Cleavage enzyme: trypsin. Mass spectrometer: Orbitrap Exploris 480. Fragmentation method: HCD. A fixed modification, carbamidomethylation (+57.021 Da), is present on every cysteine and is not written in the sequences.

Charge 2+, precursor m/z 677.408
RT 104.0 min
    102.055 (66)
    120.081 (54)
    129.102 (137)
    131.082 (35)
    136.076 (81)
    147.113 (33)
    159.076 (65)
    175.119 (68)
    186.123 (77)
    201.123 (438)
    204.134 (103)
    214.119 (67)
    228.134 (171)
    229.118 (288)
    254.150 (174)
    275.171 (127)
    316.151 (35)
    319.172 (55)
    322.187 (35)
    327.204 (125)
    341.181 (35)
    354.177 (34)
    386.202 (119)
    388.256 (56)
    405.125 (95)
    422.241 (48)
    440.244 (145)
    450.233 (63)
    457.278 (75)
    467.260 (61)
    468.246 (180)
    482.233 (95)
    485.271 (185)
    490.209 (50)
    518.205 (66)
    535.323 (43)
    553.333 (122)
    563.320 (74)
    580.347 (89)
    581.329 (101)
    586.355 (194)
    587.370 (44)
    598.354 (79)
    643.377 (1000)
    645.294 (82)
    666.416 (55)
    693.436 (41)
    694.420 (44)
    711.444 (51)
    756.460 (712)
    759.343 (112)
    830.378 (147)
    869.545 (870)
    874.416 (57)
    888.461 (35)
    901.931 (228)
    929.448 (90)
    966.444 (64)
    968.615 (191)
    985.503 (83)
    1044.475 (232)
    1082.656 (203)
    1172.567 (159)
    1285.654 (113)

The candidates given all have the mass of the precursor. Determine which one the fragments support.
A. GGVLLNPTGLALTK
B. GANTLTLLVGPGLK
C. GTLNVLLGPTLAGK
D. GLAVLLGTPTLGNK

The answer is GTLNVLLGPTLAGK, option C. Matched b and y ions: 3 for A, 1 for B, 15 for C and 1 for D.

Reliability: very high
Labelled peaks: 129.102 y1-H2O, 131.082 a2, 147.113 y1, 159.076 b2, 186.123 y2-H2O, 204.134 y2, 214.119 NV internal, 228.134 LN internal, 254.150 b3-H2O, 275.171 y3, 327.204 LNV internal, 386.202 b4, 388.256 y4, 457.278 a5, 467.260 b5-H2O, 468.246 b5-NH3, 485.271 b5, 580.347 b6-H2O, 581.329 b6-NH3, 586.355 y6, 598.354 b6, 643.377 y7, 693.436 b7-H2O, 694.420 b7-NH3, 711.444 b7, 756.460 y8, 869.545 y9, 968.615 y10, 1082.656 y11
Probable second peptide in the scan: VESSDDILKDVANYYSGR (3+, m/z 677.66): 175.119 y1, 229.118 b2, 316.151 b3, 319.172 y3, 482.233 y4, 518.205 b5, 645.294 y5, 759.343 y6, 830.378 y7, 929.448 y8, 1044.475 y9, 1172.567 y10, 1285.654 y11